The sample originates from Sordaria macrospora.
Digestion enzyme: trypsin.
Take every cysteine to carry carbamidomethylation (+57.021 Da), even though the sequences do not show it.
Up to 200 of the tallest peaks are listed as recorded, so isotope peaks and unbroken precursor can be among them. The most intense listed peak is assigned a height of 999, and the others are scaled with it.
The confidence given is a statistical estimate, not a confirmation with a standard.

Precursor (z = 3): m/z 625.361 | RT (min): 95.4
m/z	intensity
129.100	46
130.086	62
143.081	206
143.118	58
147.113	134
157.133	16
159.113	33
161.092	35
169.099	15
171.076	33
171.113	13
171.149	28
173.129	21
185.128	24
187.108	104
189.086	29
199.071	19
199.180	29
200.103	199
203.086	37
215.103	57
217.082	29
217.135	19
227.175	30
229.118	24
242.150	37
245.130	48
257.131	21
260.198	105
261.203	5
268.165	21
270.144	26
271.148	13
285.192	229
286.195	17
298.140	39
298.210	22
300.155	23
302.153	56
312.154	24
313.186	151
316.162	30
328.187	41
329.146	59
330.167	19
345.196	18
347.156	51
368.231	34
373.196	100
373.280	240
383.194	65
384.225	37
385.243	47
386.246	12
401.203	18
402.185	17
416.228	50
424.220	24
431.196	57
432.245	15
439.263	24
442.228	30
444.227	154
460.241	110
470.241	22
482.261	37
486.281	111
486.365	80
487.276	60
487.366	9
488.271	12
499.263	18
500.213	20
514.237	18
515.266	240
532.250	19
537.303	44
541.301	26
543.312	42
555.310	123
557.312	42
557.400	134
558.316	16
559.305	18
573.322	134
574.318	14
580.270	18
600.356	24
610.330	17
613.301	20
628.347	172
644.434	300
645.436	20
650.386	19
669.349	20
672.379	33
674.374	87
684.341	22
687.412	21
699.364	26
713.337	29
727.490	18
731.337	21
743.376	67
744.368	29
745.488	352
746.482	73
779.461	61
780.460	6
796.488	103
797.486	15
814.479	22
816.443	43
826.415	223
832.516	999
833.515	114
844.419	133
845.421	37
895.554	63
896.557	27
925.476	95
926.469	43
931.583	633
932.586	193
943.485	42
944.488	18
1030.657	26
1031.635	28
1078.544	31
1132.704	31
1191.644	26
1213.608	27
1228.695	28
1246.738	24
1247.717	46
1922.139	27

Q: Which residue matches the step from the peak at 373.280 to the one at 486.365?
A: The observed gap, 113.085, agrees with the residue mass of leucine or isoleucine (L/I), 113.084.

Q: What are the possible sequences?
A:
- AAGLMAIDTVVSTSAILIK - near certain

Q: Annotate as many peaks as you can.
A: 832.52 y8, 931.58 y9, 745.49 y7, 644.43 y6, 515.27 b6, 373.28 y3, 285.19 a4, 826.42 b9-H2O, 143.08 b2, 200.10 b3, 932.59 y9+i, 628.35 b7, 444.23 b5, 313.19 b4, 557.40 y5, 147.11 y1, 844.42 b9, 833.52 y8+i, 260.20 y2, 187.11 VS internal, 925.48 b10-H2O, 486.37 y4, 743.38 b8, 130.09 y1-NH3, 143.12 GL-CO internal, 431.20 MAID internal, 302.15 GLM internal, 347.16 STSA internal, 245.13 LM internal, 385.24 SAIL internal, 943.49 b10, 242.15 AGL internal, 845.42 b9+i, 203.09 MA internal, 161.09 ST-CO internal, 171.08 ST-H2O internal, 159.11 VS-CO internal, 227.18 IL internal, 217.08 DT internal, 199.18 IL-CO internal, 189.09 ST internal, 1030.66 y10, 1246.74 y12, 185.13 AI internal, 229.12 ID internal, 600.36 a7, 312.15 IDT-H2O internal, 300.16 AID internal, 298.21 AIL internal, 645.44 y6+i, 199.07 DT-H2O internal, 217.14 LM-CO internal, 330.17 IDT internal, 401.20 AIDT internal, 944.49 b10+i, 610.33 b7-H2O, 286.20 a4+i, 157.13 AI-CO internal, 169.10 VS-H2O internal, 171.11 GL internal, 386.25 SAIL internal+i, 487.37 y4+i, 261.20 y2+i
Probably co-isolated: DVLLPFLFDAAPPAHPR, charge 3, m/z 626.01; its peaks: 215.10 b2, 328.19 b3, 674.37 y6, 816.44 y8, 1078.54 y10